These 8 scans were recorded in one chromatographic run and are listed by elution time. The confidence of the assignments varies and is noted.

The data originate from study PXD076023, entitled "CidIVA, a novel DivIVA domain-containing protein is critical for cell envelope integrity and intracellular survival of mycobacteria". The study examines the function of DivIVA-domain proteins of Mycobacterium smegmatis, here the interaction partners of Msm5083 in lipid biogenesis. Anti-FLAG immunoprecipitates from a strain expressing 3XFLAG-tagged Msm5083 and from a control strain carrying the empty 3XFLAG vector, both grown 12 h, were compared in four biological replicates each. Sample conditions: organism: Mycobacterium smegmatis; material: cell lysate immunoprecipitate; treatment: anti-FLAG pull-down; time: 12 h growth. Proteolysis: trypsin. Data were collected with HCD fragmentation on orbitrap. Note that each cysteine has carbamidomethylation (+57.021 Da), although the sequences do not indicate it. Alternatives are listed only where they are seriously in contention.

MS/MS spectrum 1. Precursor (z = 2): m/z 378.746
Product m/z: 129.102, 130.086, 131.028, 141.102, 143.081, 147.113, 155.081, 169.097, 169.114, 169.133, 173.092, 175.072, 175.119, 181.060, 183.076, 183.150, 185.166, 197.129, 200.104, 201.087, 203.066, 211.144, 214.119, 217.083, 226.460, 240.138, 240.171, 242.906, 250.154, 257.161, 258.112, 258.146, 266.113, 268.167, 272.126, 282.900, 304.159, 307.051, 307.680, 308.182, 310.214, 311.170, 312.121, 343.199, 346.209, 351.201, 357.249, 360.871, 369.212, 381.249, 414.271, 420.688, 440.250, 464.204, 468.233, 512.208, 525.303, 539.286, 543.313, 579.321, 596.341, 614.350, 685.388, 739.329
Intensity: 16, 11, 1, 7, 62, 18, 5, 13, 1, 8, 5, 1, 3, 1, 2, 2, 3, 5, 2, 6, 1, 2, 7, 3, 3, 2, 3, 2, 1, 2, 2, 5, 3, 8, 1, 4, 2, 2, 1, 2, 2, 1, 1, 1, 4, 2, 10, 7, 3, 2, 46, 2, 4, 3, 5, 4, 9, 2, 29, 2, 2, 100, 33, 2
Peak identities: none made
Candidates, best first: none found
A peptide near this m/z would explain some peaks: AAAEGPLK [z=2] - b2 143.081, y1 147.113, b3 214.119, y3 357.249, y4 414.271, y5 543.313, y6 614.350, y7 685.388

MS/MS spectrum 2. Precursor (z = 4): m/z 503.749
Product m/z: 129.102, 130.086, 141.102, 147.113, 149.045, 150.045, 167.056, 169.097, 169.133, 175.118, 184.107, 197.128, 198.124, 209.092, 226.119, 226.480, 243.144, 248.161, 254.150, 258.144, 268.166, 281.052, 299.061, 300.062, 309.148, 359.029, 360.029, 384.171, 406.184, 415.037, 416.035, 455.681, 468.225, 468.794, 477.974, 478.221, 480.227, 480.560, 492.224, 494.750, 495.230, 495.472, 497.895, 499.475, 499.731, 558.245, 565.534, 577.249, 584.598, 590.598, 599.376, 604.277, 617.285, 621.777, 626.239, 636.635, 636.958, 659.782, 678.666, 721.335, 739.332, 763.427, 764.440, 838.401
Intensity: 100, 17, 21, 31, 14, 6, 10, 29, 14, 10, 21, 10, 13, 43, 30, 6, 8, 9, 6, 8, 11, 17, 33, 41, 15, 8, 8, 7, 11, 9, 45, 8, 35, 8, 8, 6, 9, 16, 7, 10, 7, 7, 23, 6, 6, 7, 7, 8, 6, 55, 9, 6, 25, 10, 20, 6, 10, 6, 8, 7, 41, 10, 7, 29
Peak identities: none made
Candidates, best first: not identified

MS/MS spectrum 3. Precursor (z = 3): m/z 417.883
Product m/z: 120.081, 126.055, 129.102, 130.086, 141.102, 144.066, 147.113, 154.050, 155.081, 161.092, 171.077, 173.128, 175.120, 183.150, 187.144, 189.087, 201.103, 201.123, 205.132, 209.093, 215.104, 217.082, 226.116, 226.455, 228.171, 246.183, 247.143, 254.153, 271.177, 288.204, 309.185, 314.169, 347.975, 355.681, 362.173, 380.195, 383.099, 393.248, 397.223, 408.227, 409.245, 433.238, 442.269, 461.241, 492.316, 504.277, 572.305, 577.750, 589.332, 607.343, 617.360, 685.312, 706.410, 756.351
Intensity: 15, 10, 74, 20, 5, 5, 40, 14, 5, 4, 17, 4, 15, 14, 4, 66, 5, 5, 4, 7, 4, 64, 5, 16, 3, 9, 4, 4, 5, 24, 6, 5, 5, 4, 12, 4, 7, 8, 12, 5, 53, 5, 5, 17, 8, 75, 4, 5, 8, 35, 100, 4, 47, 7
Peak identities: none made
Candidates, best first: no reliable match
A peptide near this m/z would explain some peaks: KVDVFVK [z=2] - y1 147.113, b2 228.171, y2 246.183, y3 393.248, b4 442.269, y4 492.316, b5 589.332, y5 607.343, y6 706.410

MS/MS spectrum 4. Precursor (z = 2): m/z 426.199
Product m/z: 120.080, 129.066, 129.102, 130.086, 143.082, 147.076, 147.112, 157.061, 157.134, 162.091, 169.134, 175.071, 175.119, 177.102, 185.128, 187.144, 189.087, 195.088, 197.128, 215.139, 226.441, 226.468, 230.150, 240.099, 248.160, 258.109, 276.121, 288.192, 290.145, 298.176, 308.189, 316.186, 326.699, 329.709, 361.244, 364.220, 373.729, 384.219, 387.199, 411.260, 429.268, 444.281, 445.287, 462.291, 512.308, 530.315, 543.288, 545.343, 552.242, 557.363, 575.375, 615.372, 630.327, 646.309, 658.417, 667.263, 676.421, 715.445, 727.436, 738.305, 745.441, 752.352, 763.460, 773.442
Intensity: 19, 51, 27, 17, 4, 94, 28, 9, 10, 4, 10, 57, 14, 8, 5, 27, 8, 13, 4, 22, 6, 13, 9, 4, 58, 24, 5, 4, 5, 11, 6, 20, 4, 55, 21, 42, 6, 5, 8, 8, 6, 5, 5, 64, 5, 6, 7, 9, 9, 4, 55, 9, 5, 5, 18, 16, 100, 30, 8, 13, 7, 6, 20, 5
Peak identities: none made
Candidates, best first: unidentified

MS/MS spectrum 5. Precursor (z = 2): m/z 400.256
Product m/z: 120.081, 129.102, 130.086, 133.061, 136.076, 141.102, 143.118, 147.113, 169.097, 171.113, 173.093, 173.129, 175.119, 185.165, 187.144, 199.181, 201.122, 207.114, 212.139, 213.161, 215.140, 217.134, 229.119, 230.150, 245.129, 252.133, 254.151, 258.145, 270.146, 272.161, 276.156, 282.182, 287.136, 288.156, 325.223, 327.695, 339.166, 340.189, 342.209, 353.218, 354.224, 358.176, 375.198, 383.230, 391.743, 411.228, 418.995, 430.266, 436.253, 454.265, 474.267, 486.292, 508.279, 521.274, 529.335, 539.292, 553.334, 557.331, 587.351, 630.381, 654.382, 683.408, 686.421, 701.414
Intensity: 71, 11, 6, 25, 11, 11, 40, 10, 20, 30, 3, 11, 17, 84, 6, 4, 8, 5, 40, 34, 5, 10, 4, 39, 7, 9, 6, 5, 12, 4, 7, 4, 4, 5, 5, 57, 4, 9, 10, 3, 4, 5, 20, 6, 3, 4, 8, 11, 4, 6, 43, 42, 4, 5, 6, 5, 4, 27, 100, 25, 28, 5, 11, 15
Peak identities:
175.119,y1 +R
375.198,y3 +AE
474.267,y4 +V
587.351,y5 +I
686.421,y6 +V
213.161,b2 +LV
287.136,y2-NH3
358.176,y3-NH3
185.165,a2
391.743,precursor-NH3++
Candidates, best first:
1. LVIVAER (80%)

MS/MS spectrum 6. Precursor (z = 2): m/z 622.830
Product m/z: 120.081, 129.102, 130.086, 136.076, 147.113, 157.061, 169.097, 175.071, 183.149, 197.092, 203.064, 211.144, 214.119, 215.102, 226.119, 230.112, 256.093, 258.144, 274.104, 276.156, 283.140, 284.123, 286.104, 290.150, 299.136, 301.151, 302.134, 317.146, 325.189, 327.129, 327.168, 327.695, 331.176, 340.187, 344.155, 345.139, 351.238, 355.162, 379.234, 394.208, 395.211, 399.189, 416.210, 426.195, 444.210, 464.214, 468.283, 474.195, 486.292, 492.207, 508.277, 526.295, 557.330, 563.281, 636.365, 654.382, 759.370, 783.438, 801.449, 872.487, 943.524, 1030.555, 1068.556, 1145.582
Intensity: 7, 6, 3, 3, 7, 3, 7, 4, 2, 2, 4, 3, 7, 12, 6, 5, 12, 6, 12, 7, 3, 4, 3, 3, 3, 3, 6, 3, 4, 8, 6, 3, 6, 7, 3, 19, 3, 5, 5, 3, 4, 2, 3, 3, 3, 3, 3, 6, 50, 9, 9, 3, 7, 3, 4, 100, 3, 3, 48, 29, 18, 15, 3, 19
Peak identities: none made
Candidates, best first: unknown

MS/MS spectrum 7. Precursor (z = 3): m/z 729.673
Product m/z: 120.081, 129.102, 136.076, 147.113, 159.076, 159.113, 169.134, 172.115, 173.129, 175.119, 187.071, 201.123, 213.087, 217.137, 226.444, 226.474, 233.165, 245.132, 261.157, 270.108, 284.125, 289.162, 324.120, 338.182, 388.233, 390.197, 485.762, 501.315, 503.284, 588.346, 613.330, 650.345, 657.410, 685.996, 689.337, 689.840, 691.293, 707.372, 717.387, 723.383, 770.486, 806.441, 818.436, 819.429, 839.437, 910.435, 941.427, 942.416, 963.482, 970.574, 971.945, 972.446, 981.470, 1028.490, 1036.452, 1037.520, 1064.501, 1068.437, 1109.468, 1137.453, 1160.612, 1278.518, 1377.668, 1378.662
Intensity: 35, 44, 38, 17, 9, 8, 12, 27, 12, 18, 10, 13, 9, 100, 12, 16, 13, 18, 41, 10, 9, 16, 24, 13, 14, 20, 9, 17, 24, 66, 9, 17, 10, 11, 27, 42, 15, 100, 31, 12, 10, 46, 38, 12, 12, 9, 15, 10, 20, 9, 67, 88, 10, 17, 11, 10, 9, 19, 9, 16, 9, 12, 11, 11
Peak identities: none made
Candidates, best first: unassigned

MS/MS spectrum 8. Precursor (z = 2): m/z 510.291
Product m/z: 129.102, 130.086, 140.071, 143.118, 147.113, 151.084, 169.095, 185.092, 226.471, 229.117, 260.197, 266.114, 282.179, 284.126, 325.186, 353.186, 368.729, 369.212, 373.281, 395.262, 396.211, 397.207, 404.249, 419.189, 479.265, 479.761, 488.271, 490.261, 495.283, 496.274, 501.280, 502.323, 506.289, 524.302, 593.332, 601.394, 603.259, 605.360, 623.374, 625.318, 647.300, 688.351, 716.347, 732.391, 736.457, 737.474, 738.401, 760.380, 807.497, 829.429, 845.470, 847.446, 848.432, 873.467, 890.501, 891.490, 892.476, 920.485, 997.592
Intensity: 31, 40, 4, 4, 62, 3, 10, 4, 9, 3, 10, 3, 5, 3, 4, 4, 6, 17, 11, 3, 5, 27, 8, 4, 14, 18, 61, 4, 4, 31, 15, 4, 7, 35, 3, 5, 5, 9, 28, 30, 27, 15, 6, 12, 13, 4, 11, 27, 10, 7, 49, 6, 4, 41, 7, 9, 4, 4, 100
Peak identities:
147.113,y1 +K
260.197,y2 +I
373.281,y3 +L
502.323,y4 +E
601.394,y5 +V
419.189,b4
647.300,b6 +VE
760.380,b7 +L
873.467,b8 +I
129.102,y1-H2O
130.086,y1-NH3
143.118,a2
732.391,a7
501.280,precursor-H2O++
Candidates, best first:
1. GITM(ox)VELIK (30%)